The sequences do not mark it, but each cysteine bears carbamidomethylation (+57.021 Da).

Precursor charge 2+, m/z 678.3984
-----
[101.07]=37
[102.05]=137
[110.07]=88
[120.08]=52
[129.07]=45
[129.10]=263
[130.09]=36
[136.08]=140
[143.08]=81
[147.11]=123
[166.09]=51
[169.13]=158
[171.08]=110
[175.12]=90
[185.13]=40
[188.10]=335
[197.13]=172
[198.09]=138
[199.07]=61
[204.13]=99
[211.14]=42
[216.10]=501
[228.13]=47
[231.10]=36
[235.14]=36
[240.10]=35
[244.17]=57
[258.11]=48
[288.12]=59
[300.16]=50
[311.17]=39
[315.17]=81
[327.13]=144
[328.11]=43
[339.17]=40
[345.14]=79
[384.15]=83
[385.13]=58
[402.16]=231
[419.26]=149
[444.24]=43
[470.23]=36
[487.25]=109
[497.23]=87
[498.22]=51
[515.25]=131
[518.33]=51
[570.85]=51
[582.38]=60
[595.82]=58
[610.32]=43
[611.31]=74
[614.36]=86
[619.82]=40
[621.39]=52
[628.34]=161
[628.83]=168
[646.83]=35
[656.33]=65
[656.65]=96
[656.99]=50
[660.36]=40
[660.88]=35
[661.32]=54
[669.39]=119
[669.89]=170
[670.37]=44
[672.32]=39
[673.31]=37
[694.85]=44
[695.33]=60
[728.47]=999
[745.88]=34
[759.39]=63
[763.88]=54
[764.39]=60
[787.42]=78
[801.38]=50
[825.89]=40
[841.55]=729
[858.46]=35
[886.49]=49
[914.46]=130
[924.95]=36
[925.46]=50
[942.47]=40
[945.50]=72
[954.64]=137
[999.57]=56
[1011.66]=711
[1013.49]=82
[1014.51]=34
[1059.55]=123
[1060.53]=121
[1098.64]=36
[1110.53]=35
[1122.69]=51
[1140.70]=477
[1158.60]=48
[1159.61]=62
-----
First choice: NTEGILPLVSGKK
Chance of being right: 0.99
Calculated mass: 1354.7820 Da
Precursor error: +0.2 ppm
Intensity explained: 62%
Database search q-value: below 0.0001
Precursor neutral mass: 1354.782 Da
Order not fixed by the main ion series: N1-T2, P7-L8, S10-K12
Peak labels: 147.11 y1 | 419.26 y4 | 518.33 y5 | 728.47 y7 | 841.55 y8 | 954.64 y9 | 1011.66 y10 | 1140.70 y11 | 570.85 y11(2+) | 216.10 b2 | 345.14 b3 | 402.16 b4 | 515.25 b5 | 628.34 b6 | 129.10 y1-H2O | 130.09 y1-NH3 | 1122.69 y11-H2O | 198.09 b2-H2O | 199.07 b2-NH3 | 327.13 b3-H2O | 328.11 b3-NH3 | 384.15 b4-H2O | 385.13 b4-NH3 | 497.23 b5-H2O | 498.22 b5-NH3 | 610.32 b6-H2O | 611.31 b6-NH3 | 188.10 a2 | 487.25 a5 | 669.39 prec-H2O(2+) | 669.89 prec-NH3(2+) | 211.14 LP internal | 231.10 TE internal | 288.12 TEG internal | 300.16 EGI internal | 102.05 imm. E

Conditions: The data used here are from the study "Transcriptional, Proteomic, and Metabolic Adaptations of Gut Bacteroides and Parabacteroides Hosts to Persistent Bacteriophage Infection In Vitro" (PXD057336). Proteolysis was carried out with trypsin. MS instrument: Orbitrap Exploris 480 | fragmentation: HCD.